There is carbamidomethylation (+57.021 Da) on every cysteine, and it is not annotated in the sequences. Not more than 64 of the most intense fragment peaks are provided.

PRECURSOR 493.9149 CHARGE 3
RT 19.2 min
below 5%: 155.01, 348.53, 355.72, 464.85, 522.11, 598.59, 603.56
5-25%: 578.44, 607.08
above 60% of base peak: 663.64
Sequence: GPP[Oxidation]GP[Oxidation]P[Oxidation]GRP[Oxidation]GNSGIR
Probability correct: 40%
Measured neutral mass: 1478.723 Da
Explained peaks:
| m/z | ion |
|---|---|
| 155.01 | b(2) |
| 348.53 | y(10) 3+ |
| 522.11 | y(10) 2+ |
| 578.44 | y(11) 2+ |
| 607.08 | y(12) 2+ |
| 663.64 | y(13) 2+ |

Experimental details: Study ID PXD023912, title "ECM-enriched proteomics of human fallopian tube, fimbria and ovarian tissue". The origin of the sample is Homo sapiens. The study asks how the extracellular matrix differs between healthy human fimbria, the site of serous tubal intraepithelial lesions, and the proximal fallopian tube and ovary, to find matrix proteins that may help transformation and metastasis to the ovary in high-grade serous ovarian cancer. Fresh healthy tissues were enriched for the matrisome fraction and analysed by label-free proteomics. Conditions of this sample: material: ovary; clinical group: healthy; extract: ECM-enriched fraction. The proteins were cleaved with trypsin. For these measurements the instrument was Q Exactive. Fragment masses are of low resolution, good to about 0.5 m/z.